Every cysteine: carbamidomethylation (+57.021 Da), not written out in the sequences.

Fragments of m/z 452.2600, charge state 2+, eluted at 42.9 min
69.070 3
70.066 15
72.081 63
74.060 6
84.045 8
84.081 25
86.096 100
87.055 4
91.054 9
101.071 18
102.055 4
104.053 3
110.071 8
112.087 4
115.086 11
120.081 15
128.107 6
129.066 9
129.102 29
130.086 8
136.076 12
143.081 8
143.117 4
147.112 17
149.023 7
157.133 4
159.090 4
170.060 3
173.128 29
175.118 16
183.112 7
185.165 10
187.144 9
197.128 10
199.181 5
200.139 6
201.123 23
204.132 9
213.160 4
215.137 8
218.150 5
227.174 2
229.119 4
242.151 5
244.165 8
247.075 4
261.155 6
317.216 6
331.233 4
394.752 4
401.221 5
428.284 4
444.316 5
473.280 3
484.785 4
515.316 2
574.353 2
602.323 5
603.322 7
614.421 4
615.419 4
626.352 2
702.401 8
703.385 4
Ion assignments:
ion	m/z
L/I immonium	86.096
V immonium	72.081
a2	173.128
y1-H2O	129.102
K-NH3 immonium	84.081
b2	201.123
y1	147.112
y1-NH3	130.086
E-H2O immonium	84.045
b2-H2O	183.112
T immonium	74.060
y2	261.155
N immonium	87.055
E immonium	102.055
y5	574.353
Best candidate: VTELSLNK (prob. 0.95)
PTMs: none
Monoisotopic mass: 902.5073 Da
Mass error: -2.0 ppm
Bond coverage: 4 of 7
Protein: SNF1 protein kinase subunit beta-2 (SIP2, P34164)
Order not shown by the fragments: V1-T2, L4-L6

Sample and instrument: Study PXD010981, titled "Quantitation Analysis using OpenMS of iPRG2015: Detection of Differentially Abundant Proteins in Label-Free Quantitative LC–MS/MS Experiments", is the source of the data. Taxonomy: Saccharomyces cerevisiae. Digestion enzyme: trypsin. Acquisition: HCD on Q Exactive.